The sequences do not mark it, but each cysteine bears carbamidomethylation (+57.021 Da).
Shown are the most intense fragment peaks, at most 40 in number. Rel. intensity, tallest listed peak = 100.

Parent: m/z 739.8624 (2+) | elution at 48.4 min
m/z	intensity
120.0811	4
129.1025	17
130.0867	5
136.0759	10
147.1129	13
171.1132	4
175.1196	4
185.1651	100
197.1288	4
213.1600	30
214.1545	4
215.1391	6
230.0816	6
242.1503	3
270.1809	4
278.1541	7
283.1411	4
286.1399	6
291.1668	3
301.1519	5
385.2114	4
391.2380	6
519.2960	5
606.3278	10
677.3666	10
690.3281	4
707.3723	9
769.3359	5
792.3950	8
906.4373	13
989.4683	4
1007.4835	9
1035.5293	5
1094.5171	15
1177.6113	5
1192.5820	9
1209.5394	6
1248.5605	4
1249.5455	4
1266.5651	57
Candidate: VIGDSTNDASQLMK (firm)
Modified residues: none; Calculated monoisotopic mass: 1477.7083 Da; Precursor mass error: +1.3 ppm; Cleavages seen: 13 of 13; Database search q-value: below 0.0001; Source protein: Flagellar outer arm dynein 14 kDa light chain LC5 (Esi_0164_0065, D7FM89); Residues: 72-85; Precursor neutral mass: 1477.710 Da; Stretches of unproven order: none
Explained peaks:
| m/z | ion |
|---|---|
| 185.17 | a2 |
| 1266.57 | y12 |
| 213.16 | b2 |
| 129.10 | y1-18 |
| 1094.52 | y10 |
| 906.44 | y8 |
| 147.11 | y1 |
| 677.37 | y6 |
| 606.33 | y5 |
| 1007.48 | y9 |
| 792.40 | y7 |
| 278.15 | y2 |
| 1209.54 | y11 |
| 391.24 | y3 |
| 286.14 | int(IGD) |
| 519.30 | y4 |
| 130.09 | y1-17 |
| 270.18 | b3 |
| 690.33 | y13^2 |
| 1248.56 | y12-18 |
| 1249.55 | y12-17 |
| 214.15 | int(QL-28) |
| 989.47 | y9-18 |
| 171.11 | int(IG) |
| 385.21 | b4 |
| 242.15 | int(QL) |

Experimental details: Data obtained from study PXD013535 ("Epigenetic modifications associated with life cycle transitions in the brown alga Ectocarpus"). organism=Ectocarpus siliculosus. Experimental condition: strain: Ec32; material: histones from isolated nuclei; extract: acid-extracted histones, SDS-PAGE gel band, protease digest. Protein digestion was performed with trypsin. The measurements used Q Exactive HF-X as the mass spectrometer and HCD for fragmentation.